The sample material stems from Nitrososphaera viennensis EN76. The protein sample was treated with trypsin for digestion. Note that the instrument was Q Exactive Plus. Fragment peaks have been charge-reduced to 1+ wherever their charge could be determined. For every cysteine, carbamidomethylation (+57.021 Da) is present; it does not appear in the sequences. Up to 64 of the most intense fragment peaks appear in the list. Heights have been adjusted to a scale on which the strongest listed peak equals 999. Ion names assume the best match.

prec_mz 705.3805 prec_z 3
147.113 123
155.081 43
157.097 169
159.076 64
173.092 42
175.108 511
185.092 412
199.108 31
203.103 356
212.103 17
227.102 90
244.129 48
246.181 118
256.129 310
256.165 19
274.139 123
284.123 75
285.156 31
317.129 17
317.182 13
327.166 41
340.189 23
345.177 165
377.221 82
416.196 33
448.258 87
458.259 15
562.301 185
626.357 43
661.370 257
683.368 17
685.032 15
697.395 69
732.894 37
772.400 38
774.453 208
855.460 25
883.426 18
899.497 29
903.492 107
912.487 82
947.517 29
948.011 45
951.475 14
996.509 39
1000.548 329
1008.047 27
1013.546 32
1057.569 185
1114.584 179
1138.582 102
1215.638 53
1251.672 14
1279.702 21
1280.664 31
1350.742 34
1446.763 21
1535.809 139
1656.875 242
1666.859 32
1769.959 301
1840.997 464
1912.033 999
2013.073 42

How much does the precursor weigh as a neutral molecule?
Computed: 2113.120 Da. Method: (m/z − 1.00728) × 3.

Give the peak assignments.
147.113,y(1) +K
246.181,y(2) +V
377.221,y(3) +M
448.258,y(4) +A
562.301,y(5) +N
661.370,y(6) +V
774.453,y(7) +L
903.492,y(8) +E
1000.548,y(9) +P
1215.638,y(12) +GTG
772.400,y(15)^2 +RGD
1656.875,y(16) +I
1769.959,y(17) +I
1840.997,y(18) +A
1912.033,y(19) +A
2013.073,y(20) +T
203.103,b(2) +TT
274.139,b(3) +A
345.177,b(4) +A
458.259,b(5) +I
899.497,b(9)
1057.569,b(11) +GT
1114.584,b(12) +G
912.487,y(18)-NH3^2
947.517,y(19)-H2O^2
948.011,y(19)-NH3^2
185.092,b(2)-H2O
256.129,b(3)-H2O
327.166,b(4)-H2O
1535.809,b(16)-NH3
175.108,a(2)
317.182,a(4)
155.081,GP internal
159.076,GT internal
173.092,TA internal
199.108,PE-CO internal
227.102,PE internal
244.129,TAA internal
256.165,AAI internal
284.123,GPE internal
285.156,VNA internal
317.129,NAM internal
340.189,PEL internal
416.196,VNAM internal

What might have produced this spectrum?
TTAAIIRGDGTGPELVNAMVK, probability 99%